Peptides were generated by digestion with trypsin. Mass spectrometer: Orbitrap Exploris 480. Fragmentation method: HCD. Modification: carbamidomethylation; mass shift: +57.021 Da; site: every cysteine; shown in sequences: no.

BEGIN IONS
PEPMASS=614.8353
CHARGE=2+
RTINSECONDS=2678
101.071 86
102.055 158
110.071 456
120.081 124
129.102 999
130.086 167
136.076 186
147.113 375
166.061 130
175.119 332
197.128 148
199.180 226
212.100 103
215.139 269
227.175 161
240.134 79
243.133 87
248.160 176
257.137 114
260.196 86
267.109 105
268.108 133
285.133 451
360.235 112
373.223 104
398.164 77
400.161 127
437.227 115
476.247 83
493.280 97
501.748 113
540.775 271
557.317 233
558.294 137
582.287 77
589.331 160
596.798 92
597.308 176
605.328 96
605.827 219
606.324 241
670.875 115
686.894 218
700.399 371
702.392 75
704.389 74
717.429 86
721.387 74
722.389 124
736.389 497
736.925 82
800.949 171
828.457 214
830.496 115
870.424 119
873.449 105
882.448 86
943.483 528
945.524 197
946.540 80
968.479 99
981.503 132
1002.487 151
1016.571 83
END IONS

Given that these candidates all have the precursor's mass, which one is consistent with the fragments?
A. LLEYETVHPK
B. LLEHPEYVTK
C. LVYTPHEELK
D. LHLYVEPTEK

Option: B; peptide: LLEHPEYVTK. Looking at matched b and y ions, we get 7 for A, 11 for B, 3 for C and 2 for D.

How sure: secure
Peak labels: 102.055 E immonium, 110.071 H immonium, 129.102 y1-H2O, 130.086 y1-NH3, 136.076 Y immonium, 147.113 y1, 199.180 a2, 227.175 b2, 248.160 y2, 437.227 y7++, 493.280 b4, 501.748 y8++, 558.294 y9++, 605.827 precursor-H2O++, 606.324 precursor-NH3++, 736.389 y6, 873.449 y7, 981.503 b8, 1002.487 y8
Looks chimeric with: FHDQPVSIER, charge 2, m/z 614.31; its peaks: 175.119 y1, 285.133 b2, 400.161 b3, 700.399 y6, 828.457 y7, 943.483 y8